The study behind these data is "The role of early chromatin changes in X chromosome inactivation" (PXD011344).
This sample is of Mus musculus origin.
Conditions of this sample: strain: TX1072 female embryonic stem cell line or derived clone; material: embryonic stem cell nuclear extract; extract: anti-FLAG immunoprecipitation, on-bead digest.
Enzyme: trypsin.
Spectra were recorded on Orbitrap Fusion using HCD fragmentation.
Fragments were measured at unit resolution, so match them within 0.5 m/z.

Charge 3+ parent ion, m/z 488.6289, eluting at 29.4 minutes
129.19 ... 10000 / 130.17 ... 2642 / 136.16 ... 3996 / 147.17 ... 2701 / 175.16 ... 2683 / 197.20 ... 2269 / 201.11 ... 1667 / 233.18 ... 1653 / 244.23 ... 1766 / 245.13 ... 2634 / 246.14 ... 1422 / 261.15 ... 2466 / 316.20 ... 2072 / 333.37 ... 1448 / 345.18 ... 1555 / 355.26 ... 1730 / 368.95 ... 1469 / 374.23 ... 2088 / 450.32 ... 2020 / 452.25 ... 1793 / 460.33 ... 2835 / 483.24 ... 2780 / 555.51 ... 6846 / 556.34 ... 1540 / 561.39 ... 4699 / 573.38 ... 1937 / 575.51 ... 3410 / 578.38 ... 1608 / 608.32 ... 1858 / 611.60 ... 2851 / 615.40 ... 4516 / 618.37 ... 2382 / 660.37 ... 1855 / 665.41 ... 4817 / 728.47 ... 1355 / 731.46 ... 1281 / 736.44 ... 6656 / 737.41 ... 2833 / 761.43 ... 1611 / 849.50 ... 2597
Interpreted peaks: 129.19 (y_1-H2O) | 555.51 (y_9++) | 736.44 (y_6) | 665.41 (y_5) | 561.39 (y_4-NH3) | 615.40 (b_5) | 136.16 (Y immonium) | 737.41 (y_6 iso1) | 147.17 (y_1) | 849.50 (y_7) | 450.32 (y_3) | 452.25 (b_4) | 355.26 (b_3) | 578.38 (y_4) | 368.95 (y_6++) | 333.37 (y_5++) | 728.47 (b_6)
Rank 1: KIIPYIASQFRK (high, 99%)
Mods: none | Formula: C70H114N18O16 | Calculated mass: 1462.8660 Da | Error: -0.8 ppm | Share of listed intensity explained: 55% | Backbone bonds with an ion: 8 of 11 | Protein's organism: Mus musculus | Residues whose order the peaks leave open: K1-I3, F10-R11